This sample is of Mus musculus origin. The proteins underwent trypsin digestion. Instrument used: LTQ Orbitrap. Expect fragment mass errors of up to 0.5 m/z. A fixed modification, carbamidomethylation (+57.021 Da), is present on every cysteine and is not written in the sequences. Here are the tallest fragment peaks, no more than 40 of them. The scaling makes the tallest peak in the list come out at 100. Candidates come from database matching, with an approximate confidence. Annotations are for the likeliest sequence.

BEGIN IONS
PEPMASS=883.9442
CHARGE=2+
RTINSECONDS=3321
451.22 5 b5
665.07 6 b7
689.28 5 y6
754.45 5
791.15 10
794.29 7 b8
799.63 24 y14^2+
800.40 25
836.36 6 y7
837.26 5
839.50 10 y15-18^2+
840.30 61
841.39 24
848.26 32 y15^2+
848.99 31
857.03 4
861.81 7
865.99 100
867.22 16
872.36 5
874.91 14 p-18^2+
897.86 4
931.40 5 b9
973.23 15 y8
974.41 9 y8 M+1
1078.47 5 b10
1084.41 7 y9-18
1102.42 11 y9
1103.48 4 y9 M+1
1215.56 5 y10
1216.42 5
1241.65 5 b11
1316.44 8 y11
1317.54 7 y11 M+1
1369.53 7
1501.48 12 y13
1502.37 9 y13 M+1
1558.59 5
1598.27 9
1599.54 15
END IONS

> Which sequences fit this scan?
APPNATLEHFYQTSGK[Label:13C(6)]
Probability: 0.99

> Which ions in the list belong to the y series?
y6, y7, y8, y9, y10, y11, y13, y14 and y15.

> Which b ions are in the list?
b5, b7, b8, b9, b10 and b11.

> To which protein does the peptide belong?
Ceramide synthase 2 (Cers2, Q924Z4), residues 78 to 93.